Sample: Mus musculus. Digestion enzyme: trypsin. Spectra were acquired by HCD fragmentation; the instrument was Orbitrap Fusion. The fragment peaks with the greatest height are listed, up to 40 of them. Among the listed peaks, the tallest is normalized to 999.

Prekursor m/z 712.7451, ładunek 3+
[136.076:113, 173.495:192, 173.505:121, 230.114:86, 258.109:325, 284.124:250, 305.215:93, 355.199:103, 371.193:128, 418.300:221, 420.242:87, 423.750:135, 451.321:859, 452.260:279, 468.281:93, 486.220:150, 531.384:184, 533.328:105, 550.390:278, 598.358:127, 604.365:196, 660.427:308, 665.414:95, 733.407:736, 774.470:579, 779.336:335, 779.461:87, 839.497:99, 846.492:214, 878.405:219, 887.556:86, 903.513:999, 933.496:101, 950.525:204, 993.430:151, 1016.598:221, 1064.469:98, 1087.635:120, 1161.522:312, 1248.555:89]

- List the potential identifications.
  (+304.21)-DLAEIGIAVGNNDVK(+304.21)
Reliability: high
Runners-up: none found

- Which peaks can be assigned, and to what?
  b6 903.513, y1 451.321, b4 733.407, y2 550.390, b7 1016.598, b5 846.492, y6 950.525, b3 604.365, int(AEIG) 371.193, b8 1087.635, b2 533.328, y6-NH3 933.496, y3 665.414, tag ion 305.215, b1 420.242, y4 779.461

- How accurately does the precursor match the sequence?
  Calculated m/z 712.7434 implies an error of +2.4 ppm.

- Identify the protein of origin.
  Kinesin-1 heavy chain (Kif5b, Q61768), residues 561 to 575.

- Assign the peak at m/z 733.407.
  The signal at m/z 733.407 corresponds to b4, namely the first 4 residues (DLAE), charge 1+.

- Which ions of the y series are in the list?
  y1, y2, y3, y4 and y6.